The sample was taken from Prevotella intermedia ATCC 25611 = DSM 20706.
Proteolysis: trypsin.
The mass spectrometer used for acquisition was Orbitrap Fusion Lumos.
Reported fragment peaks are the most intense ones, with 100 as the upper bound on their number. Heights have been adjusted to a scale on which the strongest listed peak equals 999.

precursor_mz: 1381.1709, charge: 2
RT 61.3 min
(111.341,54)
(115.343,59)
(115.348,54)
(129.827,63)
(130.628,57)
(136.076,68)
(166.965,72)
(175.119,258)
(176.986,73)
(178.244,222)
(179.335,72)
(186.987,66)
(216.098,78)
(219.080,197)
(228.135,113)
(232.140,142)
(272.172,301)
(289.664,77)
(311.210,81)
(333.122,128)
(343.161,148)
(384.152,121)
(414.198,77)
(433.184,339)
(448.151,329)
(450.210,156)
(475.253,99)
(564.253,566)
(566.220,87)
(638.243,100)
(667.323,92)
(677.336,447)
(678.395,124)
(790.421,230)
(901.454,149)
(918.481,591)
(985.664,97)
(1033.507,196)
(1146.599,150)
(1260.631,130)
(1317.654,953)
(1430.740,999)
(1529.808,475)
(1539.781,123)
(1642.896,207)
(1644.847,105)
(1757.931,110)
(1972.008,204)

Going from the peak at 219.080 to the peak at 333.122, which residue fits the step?
The gap equals 114.042 and corresponds to asparagine (N), which has a residue mass of 114.043.

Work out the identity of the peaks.
175.119 y1, 216.098 int(TN), 219.080 b2, 228.135 int(LN), 232.140 y2, 333.122 b3, 343.161 int(NDL), 384.152 b4-CH4SO, 414.198 int(ANDL), 433.184 y3-NH3, 448.151 b4, 450.210 y3, 564.253 y4, 677.336 y5, 790.421 y6, 901.454 y7-NH3, 918.481 y7, 1033.507 y8, 1146.599 y9, 1260.631 y10, 1317.654 y11, 1430.740 y12, 1529.808 y13, 1642.896 y14, 1972.008 y18

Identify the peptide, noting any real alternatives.
M[Oxidation]ANDLNDGGTNLVLGNLDQLINW[Dioxidation]GR (fairly confident, 90%)

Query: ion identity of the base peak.
m/z 1430.740 represents y12, namely the last 12 residues (LGNLDQLINWGR), charge 1+.

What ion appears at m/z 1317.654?
At m/z 1317.654: y11, corresponding to the last 11 residues (GNLDQLINWGR), charge 1+.

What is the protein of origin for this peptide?
NADH-quinone oxidoreductase subunit B (nuoB, A0A0H5BMP9), residues 25 to 49.

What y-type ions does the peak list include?
y1, y2, y3, y4, y5, y6, y7, y8, y9, y10, y11, y12, y13, y14 and y18.